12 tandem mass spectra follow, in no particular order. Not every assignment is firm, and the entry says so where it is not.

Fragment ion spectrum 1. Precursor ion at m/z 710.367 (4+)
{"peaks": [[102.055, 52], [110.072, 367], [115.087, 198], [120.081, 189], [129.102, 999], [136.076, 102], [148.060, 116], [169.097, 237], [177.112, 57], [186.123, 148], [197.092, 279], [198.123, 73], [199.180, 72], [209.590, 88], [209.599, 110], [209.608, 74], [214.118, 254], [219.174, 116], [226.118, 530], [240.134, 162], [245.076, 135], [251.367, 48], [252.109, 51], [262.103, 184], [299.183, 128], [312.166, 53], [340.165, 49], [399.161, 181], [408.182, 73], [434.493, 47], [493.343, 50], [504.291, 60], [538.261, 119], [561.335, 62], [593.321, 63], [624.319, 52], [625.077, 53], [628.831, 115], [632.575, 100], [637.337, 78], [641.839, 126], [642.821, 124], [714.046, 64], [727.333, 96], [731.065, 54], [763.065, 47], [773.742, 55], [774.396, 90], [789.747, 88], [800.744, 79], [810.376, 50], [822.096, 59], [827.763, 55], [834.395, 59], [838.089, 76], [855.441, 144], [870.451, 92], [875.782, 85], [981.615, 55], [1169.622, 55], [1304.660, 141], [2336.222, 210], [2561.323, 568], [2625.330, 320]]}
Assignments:
y1: 148.060
y2: 262.103
y3: 399.161
y6: 727.333
y20³⁺: 800.744
y22: 2625.330
y22³⁺: 875.782
b2: 214.118
y2-NH3: 245.076
y20-CH4SO: 2336.222
y22-CH4SO: 2561.323
y22-NH3²⁺: 1304.660
b2-NH3: 197.092
a2: 186.123
internal AAR: 299.183
E immonium: 102.055
H immonium: 110.072
Call: VNPQNKAARLQISM[Oxidation]C[Carbamidomethyl]QKKAKEHNE
Match confidence: 0.90
Explained intensity: 38%
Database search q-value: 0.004
From protein: Peptidyl-prolyl cis-trans isomerase FKBP5 (FKBP5, Q13451)

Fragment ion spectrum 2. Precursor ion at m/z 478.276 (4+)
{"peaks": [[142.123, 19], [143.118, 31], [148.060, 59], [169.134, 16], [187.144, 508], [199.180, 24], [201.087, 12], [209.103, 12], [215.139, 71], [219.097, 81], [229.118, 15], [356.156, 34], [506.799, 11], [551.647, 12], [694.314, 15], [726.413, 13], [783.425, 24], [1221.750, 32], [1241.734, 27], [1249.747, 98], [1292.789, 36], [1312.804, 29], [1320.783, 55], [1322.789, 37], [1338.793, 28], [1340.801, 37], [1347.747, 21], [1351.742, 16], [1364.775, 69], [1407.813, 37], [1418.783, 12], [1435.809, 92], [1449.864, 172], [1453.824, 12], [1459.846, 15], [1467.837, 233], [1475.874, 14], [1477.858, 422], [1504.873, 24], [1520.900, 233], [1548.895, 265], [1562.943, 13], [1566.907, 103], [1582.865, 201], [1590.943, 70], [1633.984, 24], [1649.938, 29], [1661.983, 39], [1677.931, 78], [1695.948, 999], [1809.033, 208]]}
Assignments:
y1: 148.060
y2: 219.097
y3: 356.156
y13: 1467.837
y14: 1582.865
y15: 1695.948
y16: 1809.033
b2: 215.139
y2-H2O: 201.087
y12-NH3: 1351.742
y14-NH3²⁺: 783.425
y15-H2O: 1677.931
a2: 187.144
internal HA: 209.103
internal ID: 229.118
Call: TLIDVARTSLRTKVHAE
Match confidence: 0.90
Explained intensity: 54%
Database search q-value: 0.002
From protein: T-complex protein 1 subunit zeta (CCT6A, P40227)

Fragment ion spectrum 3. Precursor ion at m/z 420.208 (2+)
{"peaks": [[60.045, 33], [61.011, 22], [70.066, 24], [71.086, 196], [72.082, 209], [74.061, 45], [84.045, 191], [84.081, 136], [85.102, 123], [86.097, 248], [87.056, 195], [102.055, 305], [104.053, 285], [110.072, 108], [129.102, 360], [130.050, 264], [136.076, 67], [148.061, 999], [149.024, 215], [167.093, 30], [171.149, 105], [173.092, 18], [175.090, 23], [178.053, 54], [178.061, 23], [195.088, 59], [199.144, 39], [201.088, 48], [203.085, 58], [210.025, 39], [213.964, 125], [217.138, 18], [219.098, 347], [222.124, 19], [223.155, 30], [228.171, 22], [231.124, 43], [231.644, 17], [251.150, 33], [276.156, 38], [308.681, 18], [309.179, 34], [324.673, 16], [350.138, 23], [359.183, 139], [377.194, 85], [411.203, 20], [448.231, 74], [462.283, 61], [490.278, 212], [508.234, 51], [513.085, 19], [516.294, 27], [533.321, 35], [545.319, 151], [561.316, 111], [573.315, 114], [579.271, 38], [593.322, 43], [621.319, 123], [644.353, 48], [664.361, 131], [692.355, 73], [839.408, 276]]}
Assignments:
y1: 148.061
y2: 219.098
y3: 350.138
b3: 377.194
b4: 490.278
b5: 621.319
b6: 692.355
y1-H2O: 130.050
y2-H2O: 201.088
b2-H2O: 222.124
b3-H2O: 359.183
a1: 84.045
a4: 462.283
a5: 593.322
a6: 664.361
parent-H2O²⁺: 411.203
parent: 839.408
internal MA-CO: 175.090
internal MA: 203.085
internal HI-CO: 223.155
internal HI: 251.150
K-NH3 immonium: 84.081
L/I immonium: 86.097
E immonium: 102.055
M immonium: 104.053
H immonium: 110.072
Call: [Gln->pyro-Glu]-QKHIMAE
Match confidence: 0.90
Explained intensity: 60%
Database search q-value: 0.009
From protein: Serine/threonine-protein kinase Sgk3 (SGK3, Q96BR1)

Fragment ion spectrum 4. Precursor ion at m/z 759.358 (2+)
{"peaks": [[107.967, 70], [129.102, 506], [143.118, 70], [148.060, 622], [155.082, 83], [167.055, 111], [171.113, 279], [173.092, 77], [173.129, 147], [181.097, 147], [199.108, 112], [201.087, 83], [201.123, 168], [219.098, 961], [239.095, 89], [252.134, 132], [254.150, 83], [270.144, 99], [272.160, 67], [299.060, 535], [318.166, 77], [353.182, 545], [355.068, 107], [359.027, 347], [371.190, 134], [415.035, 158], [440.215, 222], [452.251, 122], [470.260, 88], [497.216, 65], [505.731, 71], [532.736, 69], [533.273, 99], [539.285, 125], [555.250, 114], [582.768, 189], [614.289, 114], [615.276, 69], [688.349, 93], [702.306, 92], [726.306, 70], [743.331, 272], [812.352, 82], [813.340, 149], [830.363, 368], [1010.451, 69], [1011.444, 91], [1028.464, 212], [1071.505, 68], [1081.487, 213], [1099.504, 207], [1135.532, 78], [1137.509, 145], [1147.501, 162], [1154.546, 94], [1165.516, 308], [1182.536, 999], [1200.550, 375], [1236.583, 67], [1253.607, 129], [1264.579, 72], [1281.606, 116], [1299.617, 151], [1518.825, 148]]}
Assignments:
y1: 148.060
y2: 219.098
y3: 318.166
y7: 688.349
y11: 1147.501
b6: 614.289
b7: 743.331
b8: 830.363
b10: 1028.464
b11: 1099.504
b12: 1200.550
b13: 1299.617
y2-H2O: 201.087
b7-NH3: 726.306
b8-H2O: 812.352
b8-NH3: 813.340
b10-H2O: 1010.451
b10-NH3: 1011.444
b10-H2O²⁺: 505.731
b11-H2O: 1081.487
b12-H2O: 1182.536
b13-H2O: 1281.606
a11: 1071.505
internal VA-CO: 143.118
internal TA-H2O: 155.082
internal VA: 171.113
internal TA: 173.092
internal TV-CO: 173.129
internal PT-H2O: 181.097
internal PT: 199.108
internal TV: 201.123
internal PTA-H2O: 252.134
internal ATV-H2O: 254.150
internal PTA: 270.144
internal ATV: 272.160
internal PTAT: 371.190
internal PTATV: 470.260
Call: GAKNNEESPTATVAE
Match confidence: 0.99
Explained intensity: 61%
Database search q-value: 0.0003
From protein: Peptidyl-prolyl cis-trans isomerase FKBP5 (FKBP5, Q13451)

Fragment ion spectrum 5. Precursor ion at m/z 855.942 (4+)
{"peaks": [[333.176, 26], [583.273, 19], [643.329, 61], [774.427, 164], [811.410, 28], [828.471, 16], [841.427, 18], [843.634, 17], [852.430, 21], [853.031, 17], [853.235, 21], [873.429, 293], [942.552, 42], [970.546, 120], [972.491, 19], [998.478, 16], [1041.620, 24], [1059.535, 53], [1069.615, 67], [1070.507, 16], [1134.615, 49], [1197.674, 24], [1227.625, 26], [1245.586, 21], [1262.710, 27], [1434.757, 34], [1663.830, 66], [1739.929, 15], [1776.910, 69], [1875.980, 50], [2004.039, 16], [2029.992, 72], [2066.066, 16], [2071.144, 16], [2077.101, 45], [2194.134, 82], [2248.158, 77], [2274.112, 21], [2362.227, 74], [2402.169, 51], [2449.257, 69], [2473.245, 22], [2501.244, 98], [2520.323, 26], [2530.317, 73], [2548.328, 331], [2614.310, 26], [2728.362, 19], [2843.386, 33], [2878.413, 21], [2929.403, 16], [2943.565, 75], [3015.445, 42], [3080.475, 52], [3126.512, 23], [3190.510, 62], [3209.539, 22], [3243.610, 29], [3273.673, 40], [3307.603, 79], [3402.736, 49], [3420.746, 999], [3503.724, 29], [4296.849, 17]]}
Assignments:
y7: 873.429
y8: 972.491
y9: 1059.535
y11: 1227.625
y16: 1739.929
y19: 2077.101
y28: 2943.565
b13: 1245.586
b20: 2066.066
b22: 2194.134
b24: 2362.227
b25: 2449.257
b26: 2548.328
b32: 3273.673
b17-H2O: 1663.830
b26-H2O: 2530.317
a26: 2520.323
parent: 3420.746
Call: AGAYDGPRTADGIVSHLKKQAGPASVPLRTEEE
Match confidence: 0.90
Explained intensity: 56%
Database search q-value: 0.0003
From protein: Protein disulfide-isomerase A3 (PDIA3, P30101)

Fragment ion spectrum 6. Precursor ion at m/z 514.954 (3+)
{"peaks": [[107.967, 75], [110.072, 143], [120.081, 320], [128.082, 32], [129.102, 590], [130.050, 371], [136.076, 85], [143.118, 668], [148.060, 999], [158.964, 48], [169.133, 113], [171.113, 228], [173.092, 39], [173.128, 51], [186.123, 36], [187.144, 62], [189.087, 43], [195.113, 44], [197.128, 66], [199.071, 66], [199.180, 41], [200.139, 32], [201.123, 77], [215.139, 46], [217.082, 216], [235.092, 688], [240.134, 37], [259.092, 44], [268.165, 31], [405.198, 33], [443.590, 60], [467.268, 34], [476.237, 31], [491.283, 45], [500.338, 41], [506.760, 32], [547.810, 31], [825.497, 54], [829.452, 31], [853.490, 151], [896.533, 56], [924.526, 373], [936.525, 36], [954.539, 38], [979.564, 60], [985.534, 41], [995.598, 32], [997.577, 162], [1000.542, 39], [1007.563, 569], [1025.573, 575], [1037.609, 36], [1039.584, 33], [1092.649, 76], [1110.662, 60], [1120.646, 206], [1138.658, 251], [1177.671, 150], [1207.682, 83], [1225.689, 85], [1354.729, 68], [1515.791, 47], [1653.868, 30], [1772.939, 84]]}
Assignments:
y1: 148.060
y2: 235.092
b2: 171.113
b3: 268.165
b9: 924.526
y1-H2O: 130.050
y2-H2O: 217.082
y13-H2O: 1354.729
b12-H2O: 1177.671
a2: 143.118
a9: 896.533
internal VP-CO: 169.133
internal AT: 173.092
internal TV-CO: 173.128
internal TL-CO: 187.144
internal VP: 197.128
internal TV: 201.123
internal TL: 215.139
Call: AVPVKRGDTVATLSE
Match confidence: 0.90
Explained intensity: 48%
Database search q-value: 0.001
From protein: Trifunctional purine biosynthetic protein adenosine-3 (GART, P22102)

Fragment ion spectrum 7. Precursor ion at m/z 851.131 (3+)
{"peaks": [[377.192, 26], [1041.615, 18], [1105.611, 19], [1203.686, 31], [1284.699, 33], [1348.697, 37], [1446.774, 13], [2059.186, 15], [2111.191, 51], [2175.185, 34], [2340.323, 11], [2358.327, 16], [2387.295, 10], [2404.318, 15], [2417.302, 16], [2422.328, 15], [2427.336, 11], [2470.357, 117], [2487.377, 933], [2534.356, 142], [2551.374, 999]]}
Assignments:
y9: 1105.611
y11: 1348.697
y18: 2175.185
b3: 377.192
b10: 1203.686
b12: 1446.774
b20: 2404.318
y9-CH4SO: 1041.615
y11-CH4SO: 1284.699
y18-CH4SO: 2111.191
b20-CH4SO: 2340.323
b20-NH3: 2387.295
parent: 2551.374
Call: YGRPFLIIKDQDRKSRLM[Oxidation]GLE
Match confidence: 0.60
Could also be: anything else - 0.40

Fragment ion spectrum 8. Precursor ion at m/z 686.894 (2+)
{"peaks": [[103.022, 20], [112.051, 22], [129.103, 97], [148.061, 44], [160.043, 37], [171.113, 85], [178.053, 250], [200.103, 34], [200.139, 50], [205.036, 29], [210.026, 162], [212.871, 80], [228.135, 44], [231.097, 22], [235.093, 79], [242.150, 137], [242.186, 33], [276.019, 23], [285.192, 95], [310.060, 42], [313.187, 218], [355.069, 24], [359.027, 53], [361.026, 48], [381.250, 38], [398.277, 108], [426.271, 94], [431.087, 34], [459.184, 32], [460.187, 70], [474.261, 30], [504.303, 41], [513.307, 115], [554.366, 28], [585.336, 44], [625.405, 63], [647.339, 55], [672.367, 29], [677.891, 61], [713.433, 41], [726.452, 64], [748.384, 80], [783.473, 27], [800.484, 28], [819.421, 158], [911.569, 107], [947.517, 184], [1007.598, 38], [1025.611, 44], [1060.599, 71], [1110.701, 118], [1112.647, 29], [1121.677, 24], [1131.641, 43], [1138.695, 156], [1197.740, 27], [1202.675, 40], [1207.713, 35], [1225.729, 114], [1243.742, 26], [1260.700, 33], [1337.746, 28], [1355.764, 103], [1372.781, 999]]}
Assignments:
y1: 148.061
y2: 235.093
y6: 647.339
y7: 748.384
y8: 819.421
y9: 947.517
y9²⁺: 474.261
y10: 1060.599
y11: 1131.641
y12: 1202.675
b2: 171.113
b3: 242.150
b4: 313.187
b5: 426.271
b6: 554.366
b7: 625.405
b8: 726.452
b9: 783.473
b10: 911.569
b11: 1025.611
b11²⁺: 513.307
b12: 1138.695
b13: 1225.729
b11-H2O: 1007.598
b11-H2O²⁺: 504.303
b12-NH3: 1121.677
b13-H2O: 1207.713
a4: 285.192
a5: 398.277
a12: 1110.701
a13: 1197.740
parent-H2O²⁺: 677.891
parent: 1372.781
internal GAA: 200.103
internal KA: 200.139
internal NL: 228.135
internal LK: 242.186
Call: LGAALKATGKNLSE
Match confidence: 0.99
Explained intensity: 72%
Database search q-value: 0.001
From protein: Calmodulin-like protein 5 (CALML5, Q9NZT1)

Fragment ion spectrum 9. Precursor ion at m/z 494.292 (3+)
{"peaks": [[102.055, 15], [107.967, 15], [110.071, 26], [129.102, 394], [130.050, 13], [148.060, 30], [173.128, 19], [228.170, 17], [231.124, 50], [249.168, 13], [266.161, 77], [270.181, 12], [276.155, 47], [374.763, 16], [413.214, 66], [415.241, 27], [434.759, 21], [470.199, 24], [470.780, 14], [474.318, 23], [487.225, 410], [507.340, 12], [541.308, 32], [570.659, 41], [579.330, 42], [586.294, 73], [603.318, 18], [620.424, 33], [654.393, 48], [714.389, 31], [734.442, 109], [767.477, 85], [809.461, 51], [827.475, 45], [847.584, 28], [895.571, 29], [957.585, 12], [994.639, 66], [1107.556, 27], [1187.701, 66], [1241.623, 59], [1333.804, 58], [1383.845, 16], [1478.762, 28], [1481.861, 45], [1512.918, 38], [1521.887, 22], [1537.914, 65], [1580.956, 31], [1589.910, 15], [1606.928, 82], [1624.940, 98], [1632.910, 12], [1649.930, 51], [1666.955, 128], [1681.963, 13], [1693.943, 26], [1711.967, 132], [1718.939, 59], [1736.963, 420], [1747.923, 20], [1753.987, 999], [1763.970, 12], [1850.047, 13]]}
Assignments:
y1: 148.060
y2: 276.155
y3: 413.214
y4: 541.308
y5: 654.393
y6: 767.477
y7: 895.571
y8: 994.639
b5: 487.225
b6: 586.294
b7: 714.389
b8: 827.475
b9²⁺: 470.780
b12: 1333.804
y1-H2O: 130.050
b5-NH3: 470.199
b8-H2O: 809.461
b11-H2O: 1187.701
internal LKHK: 507.340
E immonium: 102.055
H immonium: 110.071
Call: RGTGDVKLLKHKE
Match confidence: 0.99
Explained intensity: 27%
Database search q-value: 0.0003
From protein: Ran-specific GTPase-activating protein (RANBP1, P43487)

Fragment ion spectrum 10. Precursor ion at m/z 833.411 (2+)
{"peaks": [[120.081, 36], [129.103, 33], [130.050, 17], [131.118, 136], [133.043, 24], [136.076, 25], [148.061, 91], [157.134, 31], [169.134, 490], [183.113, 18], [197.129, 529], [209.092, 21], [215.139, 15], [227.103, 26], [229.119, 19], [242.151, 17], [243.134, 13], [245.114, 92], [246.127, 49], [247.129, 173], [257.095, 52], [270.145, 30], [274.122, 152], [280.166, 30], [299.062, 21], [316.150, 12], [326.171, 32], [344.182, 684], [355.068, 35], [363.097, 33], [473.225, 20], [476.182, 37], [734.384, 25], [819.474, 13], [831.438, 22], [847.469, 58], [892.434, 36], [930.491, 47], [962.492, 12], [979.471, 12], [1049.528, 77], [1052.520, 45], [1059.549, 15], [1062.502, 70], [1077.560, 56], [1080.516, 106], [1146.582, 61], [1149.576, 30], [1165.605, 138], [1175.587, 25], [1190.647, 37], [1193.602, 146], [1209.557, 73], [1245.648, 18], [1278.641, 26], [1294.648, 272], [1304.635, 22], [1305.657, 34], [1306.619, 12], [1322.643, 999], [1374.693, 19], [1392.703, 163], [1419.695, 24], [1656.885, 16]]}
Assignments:
y1: 148.061
y2: 247.129
y3: 344.182
y4: 473.225
y8: 930.491
y9: 1077.560
y10: 1190.647
y12: 1392.703
b2: 274.122
b4: 476.182
b7: 892.434
b8: 979.471
b9: 1080.516
b10: 1193.602
b11: 1322.643
b12: 1419.695
y1-H2O: 130.050
y2-H2O: 229.119
y3-H2O: 326.171
y9-H2O: 1059.549
y12-H2O: 1374.693
b9-H2O: 1062.502
b10-H2O: 1175.587
b11-H2O: 1304.635
a2: 246.127
a9: 1052.520
a10: 1165.605
a11: 1294.648
internal PV-CO: 169.134
internal PV: 197.129
internal EP-H2O: 209.092
internal TL: 215.139
internal EP: 227.103
internal LE: 243.134
internal SDL: 316.150
internal C[Carbamidomethyl]SD: 363.097
F immonium: 120.081
C(cam) immonium: 133.043
Call: LC[Carbamidomethyl]SDLFRSTLEPVE
Match confidence: 0.99
Explained intensity: 82%
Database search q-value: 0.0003

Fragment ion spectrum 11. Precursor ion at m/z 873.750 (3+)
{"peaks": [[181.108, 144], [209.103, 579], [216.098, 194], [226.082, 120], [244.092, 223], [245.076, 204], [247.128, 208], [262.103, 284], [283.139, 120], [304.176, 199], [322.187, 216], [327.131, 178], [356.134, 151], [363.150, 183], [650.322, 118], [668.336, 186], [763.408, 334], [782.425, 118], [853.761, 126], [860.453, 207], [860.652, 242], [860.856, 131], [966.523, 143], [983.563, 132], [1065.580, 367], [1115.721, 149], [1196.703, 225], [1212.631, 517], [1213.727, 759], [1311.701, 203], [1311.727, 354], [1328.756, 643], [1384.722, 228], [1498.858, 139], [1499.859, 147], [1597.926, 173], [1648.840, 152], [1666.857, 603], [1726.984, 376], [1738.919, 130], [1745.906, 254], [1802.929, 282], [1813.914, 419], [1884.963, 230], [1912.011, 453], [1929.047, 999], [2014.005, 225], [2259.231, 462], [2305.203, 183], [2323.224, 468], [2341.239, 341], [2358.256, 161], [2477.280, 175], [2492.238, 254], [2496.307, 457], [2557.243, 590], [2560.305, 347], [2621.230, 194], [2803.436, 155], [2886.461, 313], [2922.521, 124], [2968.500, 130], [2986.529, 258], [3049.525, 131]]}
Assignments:
y2: 262.103
y3: 363.150
b2: 209.103
b3: 322.187
b7: 668.336
b14: 1384.722
b17: 1666.857
b18: 1813.914
b19: 1884.963
b20: 2014.005
y2-H2O: 244.092
y2-NH3: 245.076
b3-H2O: 304.176
b7-H2O: 650.322
b8-H2O: 763.408
b17-H2O: 1648.840
a2: 181.108
internal PGQ: 283.139
Call: HALTSGTIKAM[Oxidation]LSGPGQFAENETNE
Match confidence: 0.90
Explained intensity: 27%
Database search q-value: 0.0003
From protein: Elongin-C (ELOC, Q15369)

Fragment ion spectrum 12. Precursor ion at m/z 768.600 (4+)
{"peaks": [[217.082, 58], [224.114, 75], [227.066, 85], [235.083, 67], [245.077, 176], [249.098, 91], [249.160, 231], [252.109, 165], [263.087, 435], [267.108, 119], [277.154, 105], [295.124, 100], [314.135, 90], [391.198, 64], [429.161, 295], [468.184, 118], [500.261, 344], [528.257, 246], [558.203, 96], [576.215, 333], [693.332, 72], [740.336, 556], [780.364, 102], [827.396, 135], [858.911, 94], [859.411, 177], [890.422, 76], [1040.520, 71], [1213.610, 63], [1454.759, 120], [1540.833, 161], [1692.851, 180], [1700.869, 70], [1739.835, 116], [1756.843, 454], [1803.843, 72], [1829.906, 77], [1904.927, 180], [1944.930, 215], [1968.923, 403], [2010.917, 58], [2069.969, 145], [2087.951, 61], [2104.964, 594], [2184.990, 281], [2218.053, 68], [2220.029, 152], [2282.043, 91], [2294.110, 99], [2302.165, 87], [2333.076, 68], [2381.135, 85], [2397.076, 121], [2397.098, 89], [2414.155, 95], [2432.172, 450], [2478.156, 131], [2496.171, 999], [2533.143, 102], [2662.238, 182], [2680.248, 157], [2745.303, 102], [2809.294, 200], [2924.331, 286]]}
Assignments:
y2: 263.087
y5: 576.215
b2: 277.154
b3: 391.198
b4: 528.257
b6: 740.336
b10: 1213.610
b12: 1454.759
b14²⁺: 858.911
b15: 1803.843
b19: 2294.110
b20: 2381.135
b21: 2496.171
b23: 2680.248
b24: 2809.294
b25: 2924.331
y2-H2O: 245.077
y5-H2O: 558.203
b21-CH4SO: 2432.172
b21-H2O: 2478.156
b23-H2O: 2662.238
b24-CH4SO: 2745.303
a2: 249.160
a4: 500.261
internal SE: 217.082
internal NH-CO: 224.114
internal NH: 252.109
internal PSE: 314.135
internal DPSE: 429.161
internal HQSD: 468.184
internal PKHQSD: 693.332
b14²⁺ isotope: 859.411
Call: LYNHPDVRAFLQM[Oxidation]DSPKHQSDPSEDE
Match confidence: 0.99
Explained intensity: 59%
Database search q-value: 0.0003
From protein: Serine/threonine-protein kinase Sgk3 (SGK3, Q96BR1)

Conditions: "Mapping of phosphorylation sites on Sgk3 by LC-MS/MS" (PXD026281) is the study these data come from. The analysed material came from Homo sapiens. The study maps phosphorylation sites on recombinant human Sgk3 kinase purified from two expression hosts, insect Sf9 cells and human HEK 293T cells, to check stimulation loop, turn motif and hydrophobic motif phosphorylation. Each purified protein was digested with GluC and analysed by LC-MS/MS. Proteins were cut into peptides with Glu-C. Instrument for these spectra: Q Exactive. Processing: isotope clusters collapsed and converted to charge 1; other peaks left as measured.